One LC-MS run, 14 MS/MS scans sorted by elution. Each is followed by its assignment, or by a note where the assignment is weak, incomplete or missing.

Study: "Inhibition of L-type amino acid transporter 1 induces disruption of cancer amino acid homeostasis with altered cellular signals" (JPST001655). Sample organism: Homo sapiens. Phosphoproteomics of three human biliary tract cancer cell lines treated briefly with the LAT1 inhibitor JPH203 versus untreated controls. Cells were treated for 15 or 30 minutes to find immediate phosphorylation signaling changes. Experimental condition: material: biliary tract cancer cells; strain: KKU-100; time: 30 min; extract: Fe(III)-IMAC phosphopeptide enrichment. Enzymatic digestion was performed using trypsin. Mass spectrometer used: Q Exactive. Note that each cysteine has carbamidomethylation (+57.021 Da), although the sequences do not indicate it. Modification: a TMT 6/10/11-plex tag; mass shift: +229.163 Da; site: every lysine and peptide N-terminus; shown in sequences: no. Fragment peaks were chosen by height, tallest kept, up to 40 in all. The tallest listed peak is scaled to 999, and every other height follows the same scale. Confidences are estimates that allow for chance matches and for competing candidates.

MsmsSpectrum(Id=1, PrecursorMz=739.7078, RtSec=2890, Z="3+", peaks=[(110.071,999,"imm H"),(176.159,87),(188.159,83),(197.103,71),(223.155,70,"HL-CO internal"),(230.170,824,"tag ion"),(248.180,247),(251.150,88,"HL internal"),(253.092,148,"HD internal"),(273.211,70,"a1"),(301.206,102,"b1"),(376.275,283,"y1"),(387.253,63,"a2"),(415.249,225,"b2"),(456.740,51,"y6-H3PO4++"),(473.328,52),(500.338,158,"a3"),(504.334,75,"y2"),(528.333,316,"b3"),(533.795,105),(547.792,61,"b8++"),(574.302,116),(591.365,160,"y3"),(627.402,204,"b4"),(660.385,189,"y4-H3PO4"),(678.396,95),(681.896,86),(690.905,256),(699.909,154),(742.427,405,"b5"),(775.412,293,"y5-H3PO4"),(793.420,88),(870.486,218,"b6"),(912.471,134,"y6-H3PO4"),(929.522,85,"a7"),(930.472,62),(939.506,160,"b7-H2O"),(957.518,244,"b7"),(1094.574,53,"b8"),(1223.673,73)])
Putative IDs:
1) ANIVDQSHLHDS(+79.97)SQK, probability 95%
Calculated monoisotopic mass: 2216.0993 Da; Mass error: +1.0 ppm; Order taken from the database: L9-S12

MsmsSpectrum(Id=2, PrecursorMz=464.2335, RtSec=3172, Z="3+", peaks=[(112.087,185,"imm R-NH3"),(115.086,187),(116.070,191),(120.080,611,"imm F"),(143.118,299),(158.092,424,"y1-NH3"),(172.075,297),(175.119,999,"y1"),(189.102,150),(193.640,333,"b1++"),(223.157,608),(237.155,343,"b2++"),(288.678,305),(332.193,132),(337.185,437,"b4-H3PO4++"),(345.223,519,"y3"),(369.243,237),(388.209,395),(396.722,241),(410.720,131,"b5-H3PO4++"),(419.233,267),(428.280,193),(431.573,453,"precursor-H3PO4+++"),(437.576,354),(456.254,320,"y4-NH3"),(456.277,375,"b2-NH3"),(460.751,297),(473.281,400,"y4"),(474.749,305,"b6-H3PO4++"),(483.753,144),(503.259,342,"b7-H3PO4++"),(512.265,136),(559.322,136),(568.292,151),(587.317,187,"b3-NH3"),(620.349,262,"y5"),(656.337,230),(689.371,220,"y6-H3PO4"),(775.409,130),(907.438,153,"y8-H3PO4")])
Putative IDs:
1) RSMS(+79.97)FQGIR, probability 99%
Calculated monoisotopic mass: 1389.6791 Da; Mass error: -0.3 ppm; Order taken from the database: M3-S4, G7-I8

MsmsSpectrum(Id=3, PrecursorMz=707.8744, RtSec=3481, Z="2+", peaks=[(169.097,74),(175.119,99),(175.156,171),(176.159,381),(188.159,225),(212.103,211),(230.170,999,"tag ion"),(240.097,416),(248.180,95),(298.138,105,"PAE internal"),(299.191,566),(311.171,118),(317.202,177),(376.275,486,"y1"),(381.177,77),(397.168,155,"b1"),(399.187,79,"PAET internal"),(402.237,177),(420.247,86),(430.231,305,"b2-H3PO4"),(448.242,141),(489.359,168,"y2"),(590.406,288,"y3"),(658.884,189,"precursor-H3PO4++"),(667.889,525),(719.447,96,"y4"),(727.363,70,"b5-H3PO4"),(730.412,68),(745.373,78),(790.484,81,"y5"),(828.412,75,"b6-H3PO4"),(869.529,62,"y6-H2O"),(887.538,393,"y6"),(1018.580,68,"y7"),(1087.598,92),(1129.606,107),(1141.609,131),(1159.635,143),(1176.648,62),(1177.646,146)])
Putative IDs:
1) S(+79.97)MPAETIK, probability 99%
Calculated monoisotopic mass: 1413.7344 Da; Mass error: -0.1 ppm; Order taken from the database: none

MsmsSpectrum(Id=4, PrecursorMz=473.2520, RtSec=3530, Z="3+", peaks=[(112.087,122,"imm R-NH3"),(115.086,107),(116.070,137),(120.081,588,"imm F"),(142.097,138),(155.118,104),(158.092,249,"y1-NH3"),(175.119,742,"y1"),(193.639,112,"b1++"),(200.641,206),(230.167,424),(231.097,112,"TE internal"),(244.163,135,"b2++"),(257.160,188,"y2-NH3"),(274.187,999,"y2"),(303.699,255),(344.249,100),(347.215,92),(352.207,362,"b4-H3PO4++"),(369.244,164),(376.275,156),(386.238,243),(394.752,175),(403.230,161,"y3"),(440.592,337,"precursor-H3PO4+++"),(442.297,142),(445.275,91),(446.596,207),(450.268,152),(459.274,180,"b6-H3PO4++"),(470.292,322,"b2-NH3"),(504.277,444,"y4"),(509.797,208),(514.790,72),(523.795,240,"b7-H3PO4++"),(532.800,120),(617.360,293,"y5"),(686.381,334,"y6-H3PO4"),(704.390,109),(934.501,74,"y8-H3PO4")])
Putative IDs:
1) RTFS(+79.97)LTEVR, probability 98%
Calculated monoisotopic mass: 1416.7329 Da; Mass error: +0.9 ppm; Order taken from the database: F3-S4

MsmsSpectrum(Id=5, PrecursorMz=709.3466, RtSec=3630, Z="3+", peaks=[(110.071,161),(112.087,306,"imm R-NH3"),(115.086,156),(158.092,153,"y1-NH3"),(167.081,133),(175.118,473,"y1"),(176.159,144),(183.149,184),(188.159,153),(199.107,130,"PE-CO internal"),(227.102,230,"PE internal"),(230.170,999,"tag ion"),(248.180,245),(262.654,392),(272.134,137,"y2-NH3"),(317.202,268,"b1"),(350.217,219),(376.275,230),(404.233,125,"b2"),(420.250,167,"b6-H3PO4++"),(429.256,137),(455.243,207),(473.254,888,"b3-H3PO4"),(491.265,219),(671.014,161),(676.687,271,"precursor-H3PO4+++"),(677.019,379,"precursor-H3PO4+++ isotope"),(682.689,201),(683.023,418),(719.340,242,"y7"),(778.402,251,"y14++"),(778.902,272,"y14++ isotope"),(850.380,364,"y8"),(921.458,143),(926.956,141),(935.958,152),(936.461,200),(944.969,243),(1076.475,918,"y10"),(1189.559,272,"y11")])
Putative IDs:
1) SSS(+79.97)PIRLPEMSGGQTNR, probability 98%
Calculated monoisotopic mass: 2125.0190 Da; Mass error: -0.5 ppm; Order taken from the database: P4-R6, P8-E9, S11-N16

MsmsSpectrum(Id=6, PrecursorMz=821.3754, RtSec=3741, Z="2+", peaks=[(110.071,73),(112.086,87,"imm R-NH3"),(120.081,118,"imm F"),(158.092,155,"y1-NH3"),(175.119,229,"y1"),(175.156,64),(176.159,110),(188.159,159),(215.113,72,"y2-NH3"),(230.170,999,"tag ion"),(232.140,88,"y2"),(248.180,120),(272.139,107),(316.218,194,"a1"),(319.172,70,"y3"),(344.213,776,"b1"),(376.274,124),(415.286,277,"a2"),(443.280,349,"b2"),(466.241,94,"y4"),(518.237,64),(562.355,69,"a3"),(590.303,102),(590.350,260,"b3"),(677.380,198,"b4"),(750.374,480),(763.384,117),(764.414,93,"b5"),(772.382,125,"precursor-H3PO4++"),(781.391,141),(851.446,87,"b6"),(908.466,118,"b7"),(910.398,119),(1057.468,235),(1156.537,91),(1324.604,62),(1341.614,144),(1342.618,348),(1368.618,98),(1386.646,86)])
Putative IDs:
1) NVFSSSGTS(+79.97)FSGR, probability 70%
2) NVFSSSGT(+79.97)SFSGR, probability 25%
The peaks do not settle the modification site.

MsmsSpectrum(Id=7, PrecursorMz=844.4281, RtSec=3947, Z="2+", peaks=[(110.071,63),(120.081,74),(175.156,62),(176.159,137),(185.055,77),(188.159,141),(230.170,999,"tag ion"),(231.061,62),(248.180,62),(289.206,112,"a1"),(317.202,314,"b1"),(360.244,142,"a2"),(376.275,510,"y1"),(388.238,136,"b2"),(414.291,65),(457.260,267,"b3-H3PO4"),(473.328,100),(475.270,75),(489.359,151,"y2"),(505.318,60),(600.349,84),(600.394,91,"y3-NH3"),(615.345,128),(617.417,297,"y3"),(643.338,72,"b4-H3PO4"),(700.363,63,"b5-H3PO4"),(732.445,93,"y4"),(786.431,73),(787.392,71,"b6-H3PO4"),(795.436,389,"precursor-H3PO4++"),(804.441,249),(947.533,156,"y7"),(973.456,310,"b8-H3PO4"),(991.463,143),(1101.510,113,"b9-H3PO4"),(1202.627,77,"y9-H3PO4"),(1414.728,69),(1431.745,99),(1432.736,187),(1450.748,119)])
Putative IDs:
1) SAS(+79.97)WGSADQLK, probability 95%
Calculated monoisotopic mass: 1686.8384 Da; Mass error: +1.9 ppm; Order taken from the database: S3-W4, G5-A7

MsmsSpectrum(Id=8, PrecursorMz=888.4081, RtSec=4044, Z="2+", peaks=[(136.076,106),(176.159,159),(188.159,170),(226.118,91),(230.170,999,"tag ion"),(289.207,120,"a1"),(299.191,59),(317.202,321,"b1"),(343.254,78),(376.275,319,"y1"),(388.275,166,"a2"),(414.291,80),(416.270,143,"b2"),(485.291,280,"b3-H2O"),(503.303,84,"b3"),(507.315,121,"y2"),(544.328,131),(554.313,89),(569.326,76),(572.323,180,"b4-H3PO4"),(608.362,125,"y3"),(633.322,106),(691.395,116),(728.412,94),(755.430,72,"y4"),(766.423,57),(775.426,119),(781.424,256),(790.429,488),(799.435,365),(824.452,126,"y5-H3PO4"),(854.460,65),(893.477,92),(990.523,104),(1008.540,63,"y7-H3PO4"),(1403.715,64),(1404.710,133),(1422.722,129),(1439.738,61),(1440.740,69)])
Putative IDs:
1) SVSS(+79.97)PSS(+79.97)FTMK, probability 85%
2) SVSS(+79.97)PS(+79.97)SFTMK, probability 10%
The peaks do not settle the modification site.
Calculated monoisotopic mass: 1774.8020 Da; Mass error: -0.2 ppm; Order taken from the database: S4-S7

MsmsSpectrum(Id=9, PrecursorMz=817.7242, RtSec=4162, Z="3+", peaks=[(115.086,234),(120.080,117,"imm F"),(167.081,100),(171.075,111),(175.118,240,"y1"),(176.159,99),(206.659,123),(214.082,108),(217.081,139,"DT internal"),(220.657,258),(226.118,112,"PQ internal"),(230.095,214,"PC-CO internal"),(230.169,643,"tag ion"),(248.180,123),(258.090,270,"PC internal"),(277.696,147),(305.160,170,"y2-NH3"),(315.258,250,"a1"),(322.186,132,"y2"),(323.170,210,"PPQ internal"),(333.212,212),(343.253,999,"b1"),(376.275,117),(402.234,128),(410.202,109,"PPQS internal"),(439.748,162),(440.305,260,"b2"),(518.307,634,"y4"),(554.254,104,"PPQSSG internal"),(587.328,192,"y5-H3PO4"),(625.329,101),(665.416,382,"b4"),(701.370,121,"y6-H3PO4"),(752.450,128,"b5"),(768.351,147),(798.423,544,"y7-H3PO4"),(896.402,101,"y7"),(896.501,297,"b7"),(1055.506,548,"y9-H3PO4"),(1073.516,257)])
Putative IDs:
1) LPPQSSGVDTSPCPNS(+79.97)PVFR, probability 99%
Calculated monoisotopic mass: 2450.1504 Da; Mass error: +0.1 ppm; Order taken from the database: P3-Q4, S6-G7, V8-C13, P14-S16, P17-V18

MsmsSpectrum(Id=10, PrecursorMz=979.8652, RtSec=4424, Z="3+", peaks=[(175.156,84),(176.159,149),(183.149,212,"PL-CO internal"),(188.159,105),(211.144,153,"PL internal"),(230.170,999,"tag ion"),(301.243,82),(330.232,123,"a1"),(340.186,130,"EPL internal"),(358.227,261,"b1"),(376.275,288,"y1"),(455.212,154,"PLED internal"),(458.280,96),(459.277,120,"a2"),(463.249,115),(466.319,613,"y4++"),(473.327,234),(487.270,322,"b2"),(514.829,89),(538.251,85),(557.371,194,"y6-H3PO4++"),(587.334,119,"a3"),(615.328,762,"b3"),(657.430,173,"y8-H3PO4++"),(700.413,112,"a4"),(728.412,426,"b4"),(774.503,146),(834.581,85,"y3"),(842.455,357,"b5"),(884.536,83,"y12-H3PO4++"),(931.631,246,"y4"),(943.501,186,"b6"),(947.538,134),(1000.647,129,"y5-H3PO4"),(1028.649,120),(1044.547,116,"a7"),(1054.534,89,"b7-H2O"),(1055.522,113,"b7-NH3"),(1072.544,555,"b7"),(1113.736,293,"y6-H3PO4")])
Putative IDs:
1) QEQINTEPLEDTVLS(+79.97)PTKK, probability 99%
Calculated monoisotopic mass: 2936.5716 Da; Mass error: +0.7 ppm; Order taken from the database: P8-S15, T17-K18

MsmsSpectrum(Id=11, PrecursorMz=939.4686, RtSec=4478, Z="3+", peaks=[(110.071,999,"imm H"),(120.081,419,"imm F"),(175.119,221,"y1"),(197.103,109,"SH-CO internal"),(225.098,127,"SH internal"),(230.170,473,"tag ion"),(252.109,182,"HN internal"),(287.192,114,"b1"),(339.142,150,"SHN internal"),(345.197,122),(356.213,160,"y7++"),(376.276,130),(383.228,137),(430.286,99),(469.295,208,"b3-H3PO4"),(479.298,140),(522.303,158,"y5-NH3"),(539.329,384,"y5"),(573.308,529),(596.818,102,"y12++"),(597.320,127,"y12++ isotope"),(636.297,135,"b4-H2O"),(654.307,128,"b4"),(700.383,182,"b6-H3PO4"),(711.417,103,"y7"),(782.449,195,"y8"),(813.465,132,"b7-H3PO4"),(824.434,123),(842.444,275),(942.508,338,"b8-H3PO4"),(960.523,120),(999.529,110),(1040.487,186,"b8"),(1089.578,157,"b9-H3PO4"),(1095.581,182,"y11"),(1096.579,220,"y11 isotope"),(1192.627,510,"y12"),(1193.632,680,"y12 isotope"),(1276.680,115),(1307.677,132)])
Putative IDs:
1) GS(+79.97)ISSGLEFVSHNPPSEAATPPVAR, probability 95%
Calculated monoisotopic mass: 2815.3745 Da; Mass error: +3.4 ppm; Order taken from the database: S2-S4, S5-E8, F9-N13, P15-E17, A19-T20, P21-A24

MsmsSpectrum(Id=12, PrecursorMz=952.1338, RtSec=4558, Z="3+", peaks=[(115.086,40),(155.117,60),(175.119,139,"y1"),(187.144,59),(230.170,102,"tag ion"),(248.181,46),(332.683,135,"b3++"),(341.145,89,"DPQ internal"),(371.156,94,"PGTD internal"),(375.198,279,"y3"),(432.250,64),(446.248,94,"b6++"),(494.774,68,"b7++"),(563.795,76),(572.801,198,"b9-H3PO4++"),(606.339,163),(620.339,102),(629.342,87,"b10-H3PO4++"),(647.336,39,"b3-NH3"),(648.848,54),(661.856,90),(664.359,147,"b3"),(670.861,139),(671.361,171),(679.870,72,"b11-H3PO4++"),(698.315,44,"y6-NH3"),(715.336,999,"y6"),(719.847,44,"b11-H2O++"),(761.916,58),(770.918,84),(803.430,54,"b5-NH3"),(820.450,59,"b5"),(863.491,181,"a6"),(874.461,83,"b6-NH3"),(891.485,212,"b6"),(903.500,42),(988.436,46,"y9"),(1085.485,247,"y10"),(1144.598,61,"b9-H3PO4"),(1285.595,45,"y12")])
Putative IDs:
1) RYDVGAPSS(+79.97)ITISLPGTDPQDAER, probability 75%
2) RYDVGAPS(+79.97)SITISLPGTDPQDAER, probability 20%
The peaks do not settle the modification site.

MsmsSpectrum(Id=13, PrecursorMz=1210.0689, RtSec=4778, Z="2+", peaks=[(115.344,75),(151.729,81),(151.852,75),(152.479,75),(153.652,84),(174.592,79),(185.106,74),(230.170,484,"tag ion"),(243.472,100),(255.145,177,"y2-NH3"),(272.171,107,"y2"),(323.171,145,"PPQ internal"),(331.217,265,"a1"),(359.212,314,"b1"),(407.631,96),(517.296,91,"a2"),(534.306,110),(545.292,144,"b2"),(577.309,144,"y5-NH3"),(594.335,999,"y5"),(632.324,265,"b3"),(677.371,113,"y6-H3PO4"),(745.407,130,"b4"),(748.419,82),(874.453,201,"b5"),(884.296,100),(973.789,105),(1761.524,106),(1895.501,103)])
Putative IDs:
1) EWSLESSPAQNWT(+79.97)PPQPR, probability 75%
2) EWSLESS(+79.97)PAQNWTPPQPR, probability 10%
3) none of these, probability 15%
The peaks do not settle the modification site.

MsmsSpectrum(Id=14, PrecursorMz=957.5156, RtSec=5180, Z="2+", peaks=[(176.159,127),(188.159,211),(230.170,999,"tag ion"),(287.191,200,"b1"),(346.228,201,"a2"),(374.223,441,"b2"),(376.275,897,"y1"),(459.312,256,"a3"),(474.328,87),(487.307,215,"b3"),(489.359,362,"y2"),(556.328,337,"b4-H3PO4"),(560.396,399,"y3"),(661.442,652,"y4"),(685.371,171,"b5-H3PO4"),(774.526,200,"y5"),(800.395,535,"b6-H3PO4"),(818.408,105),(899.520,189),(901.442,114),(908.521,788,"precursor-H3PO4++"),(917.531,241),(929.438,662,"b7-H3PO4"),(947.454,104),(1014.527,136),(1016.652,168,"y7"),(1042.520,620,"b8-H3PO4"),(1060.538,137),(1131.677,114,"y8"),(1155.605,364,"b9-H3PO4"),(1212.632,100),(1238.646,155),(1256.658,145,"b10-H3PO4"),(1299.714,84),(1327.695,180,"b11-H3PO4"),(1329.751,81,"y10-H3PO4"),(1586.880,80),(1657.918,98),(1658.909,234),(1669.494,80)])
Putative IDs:
1) GSIS(+79.97)EDELITAIK, probability 99%
Calculated monoisotopic mass: 1913.0164 Da; Mass error: +0.1 ppm; Order taken from the database: S4-E5, E7-L8